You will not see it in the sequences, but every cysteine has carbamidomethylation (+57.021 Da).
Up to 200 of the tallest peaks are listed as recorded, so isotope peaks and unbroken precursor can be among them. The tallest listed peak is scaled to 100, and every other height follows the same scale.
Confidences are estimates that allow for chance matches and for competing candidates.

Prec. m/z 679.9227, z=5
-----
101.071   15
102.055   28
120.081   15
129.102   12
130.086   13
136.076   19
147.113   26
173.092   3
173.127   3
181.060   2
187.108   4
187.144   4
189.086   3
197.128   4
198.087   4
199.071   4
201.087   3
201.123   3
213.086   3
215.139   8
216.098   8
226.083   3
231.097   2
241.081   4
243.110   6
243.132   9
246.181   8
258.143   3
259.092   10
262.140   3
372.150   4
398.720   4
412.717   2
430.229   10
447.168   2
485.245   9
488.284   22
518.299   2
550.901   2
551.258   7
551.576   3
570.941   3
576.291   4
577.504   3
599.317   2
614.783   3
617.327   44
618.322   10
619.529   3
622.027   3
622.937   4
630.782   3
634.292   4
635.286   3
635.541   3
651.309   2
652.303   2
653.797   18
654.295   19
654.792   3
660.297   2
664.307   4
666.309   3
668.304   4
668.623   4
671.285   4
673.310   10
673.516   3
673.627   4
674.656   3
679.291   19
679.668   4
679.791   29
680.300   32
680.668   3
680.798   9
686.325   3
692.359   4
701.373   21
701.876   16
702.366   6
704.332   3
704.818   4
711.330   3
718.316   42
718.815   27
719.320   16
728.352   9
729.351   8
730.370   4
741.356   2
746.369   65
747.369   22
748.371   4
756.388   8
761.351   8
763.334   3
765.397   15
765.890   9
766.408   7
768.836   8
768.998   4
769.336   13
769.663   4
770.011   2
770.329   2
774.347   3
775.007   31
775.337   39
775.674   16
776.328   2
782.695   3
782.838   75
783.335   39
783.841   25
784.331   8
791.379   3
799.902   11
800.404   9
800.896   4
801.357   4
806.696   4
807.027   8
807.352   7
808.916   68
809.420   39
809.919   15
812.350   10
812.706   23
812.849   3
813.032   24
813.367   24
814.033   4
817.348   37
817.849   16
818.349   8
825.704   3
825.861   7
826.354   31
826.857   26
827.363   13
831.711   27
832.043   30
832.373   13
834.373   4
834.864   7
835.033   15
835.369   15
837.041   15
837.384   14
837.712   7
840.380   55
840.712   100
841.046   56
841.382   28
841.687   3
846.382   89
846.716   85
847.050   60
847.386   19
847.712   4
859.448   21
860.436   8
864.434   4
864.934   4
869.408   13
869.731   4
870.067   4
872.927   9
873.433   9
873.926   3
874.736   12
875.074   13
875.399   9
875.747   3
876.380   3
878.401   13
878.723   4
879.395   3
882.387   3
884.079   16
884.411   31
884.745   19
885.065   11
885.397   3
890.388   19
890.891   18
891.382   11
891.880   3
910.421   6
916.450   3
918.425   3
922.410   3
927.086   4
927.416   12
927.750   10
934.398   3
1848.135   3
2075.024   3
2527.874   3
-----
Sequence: ARQEFEERMEEESQSQGRDLTLEENQVK - 0.99
Modified residues: none; Calculated monoisotopic mass: 3394.5695 Da; Precursor error: +2.2 ppm; Cleavages seen: 18 of 27; Source protein: Structural maintenance of chromosomes protein 1A (SMC1A, Q14683); Precursor neutral mass: 3394.577 Da; Stretches of unproven order: A1-E4, F5-E6, R8-E10, G17-D19, N25-Q26
Peak identities: 101.07 imm(Q), 102.06 imm(E), 120.08 imm(F), 129.10 y(1)-H2O, 130.09 y(1)-NH3, 147.11 y(1), 187.14 int LT-CO, 197.13 int LT-H2O, 198.09 int SQ-H2O, 215.14 int LT, 216.10 int SQ, 231.10 int EE-CO, 241.08 int EE-H2O, 243.11 int NQ, 243.13 int LE, 246.18 y(2), 259.09 int EE, 372.15 int ENQ, 430.23 y(7)++, 485.25 b(4), 488.28 y(4), 599.32 y(5)-H2O, 617.33 y(5), 622.94 b(15)+++, 653.80 b(10)++, 654.30 b(10)++ isotope, 654.79 b(10)++ 2nd isotope, 692.36 y(12)-H2O++, 701.37 y(12)++, 701.88 y(12)++ isotope, 718.32 b(11)++, 718.82 b(11)++ isotope, 719.32 b(11)++ 2nd isotope, 728.35 y(6)-H2O, 729.35 y(6)-H2O isotope, 746.37 y(6), 747.37 y(6) isotope, 748.37 y(6) 2nd isotope, 756.39 y(13)-H2O++, 761.35 b(6), 765.40 y(13)++, 775.01 b(19)+++, 775.34 b(19)+++ isotope, 775.67 b(19)+++ 2nd isotope, 782.84 b(12)++, 783.34 b(12)++ isotope, 783.84 b(12)++ 2nd isotope, 799.90 y(14)-H2O++, 800.40 y(14)-H2O++ isotope, 808.92 y(14)++, 809.42 y(14)++ isotope, 809.92 y(14)++ 2nd isotope, 812.71 b(20)+++, 817.35 b(13)-H2O++, 817.85 b(13)-H2O++ isotope, 818.35 b(13)-H2O++ 2nd isotope, 826.35 b(13)++, 826.86 b(13)++ isotope, 827.36 b(13)++ 2nd isotope, 846.38 b(21)+++, 846.72 b(21)+++ isotope, 847.05 b(21)+++ 2nd isotope, 847.39 b(21)+++ 3rd isotope, 859.45 y(7), 864.43 y(15)-NH3++, 864.93 y(15)-NH3++ isotope, 884.08 b(22)+++, 884.41 b(22)+++ isotope, 884.75 b(22)+++ 2nd isotope, 890.39 b(7), 916.45 y(16)++, 927.09 b(23)+++, 927.42 b(23)+++ isotope, 927.75 b(23)+++ 2nd isotope

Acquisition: Sample from Homo sapiens. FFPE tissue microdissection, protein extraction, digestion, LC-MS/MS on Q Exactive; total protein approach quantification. Experimental condition: material: colorectal tissue, microdissected cells (FFPE); clinical group: cancer. Proteins were subjected to digestion with trypsin. Fragmentation: HCD.